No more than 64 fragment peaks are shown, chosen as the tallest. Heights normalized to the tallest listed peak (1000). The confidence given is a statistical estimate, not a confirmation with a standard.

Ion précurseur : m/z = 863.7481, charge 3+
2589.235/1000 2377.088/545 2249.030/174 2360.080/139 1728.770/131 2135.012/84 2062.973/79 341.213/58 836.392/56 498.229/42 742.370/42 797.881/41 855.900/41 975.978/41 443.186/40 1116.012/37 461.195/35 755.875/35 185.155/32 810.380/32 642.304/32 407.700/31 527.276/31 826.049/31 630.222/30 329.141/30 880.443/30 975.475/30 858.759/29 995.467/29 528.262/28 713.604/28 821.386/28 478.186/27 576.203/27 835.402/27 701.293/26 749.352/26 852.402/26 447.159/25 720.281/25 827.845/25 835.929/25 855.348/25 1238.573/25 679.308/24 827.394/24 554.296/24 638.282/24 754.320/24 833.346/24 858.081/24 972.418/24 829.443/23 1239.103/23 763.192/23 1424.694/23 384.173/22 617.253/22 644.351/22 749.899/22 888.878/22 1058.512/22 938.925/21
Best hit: IVQDADYIYREEVDNAAADYKK - 0.90
Modified residues: none | Formula: C114H173N29O40 | Calculated mass: 2588.2395 Da | Precursor mass error: -6.6 ppm | Share of listed intensity explained: 59% | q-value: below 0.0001 | Measured neutral mass: 2588.222 Da
What each peak is:
880.443 y8
995.467 y9
836.392 y14 2+
2062.973 y17
2249.030 y19
2377.088 y20
1238.573 y21 2+
826.049 y21 3+
341.213 b3
527.276 b5
642.304 b6
797.881 b13 2+
827.394 y14-H2O 2+
1116.012 y19-H2O 2+
938.925 b16-H2O 2+
858.081 precursor-NH3 3+
2589.235 precursor
329.141 int VDN

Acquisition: Proteolytic enzyme: trypsin.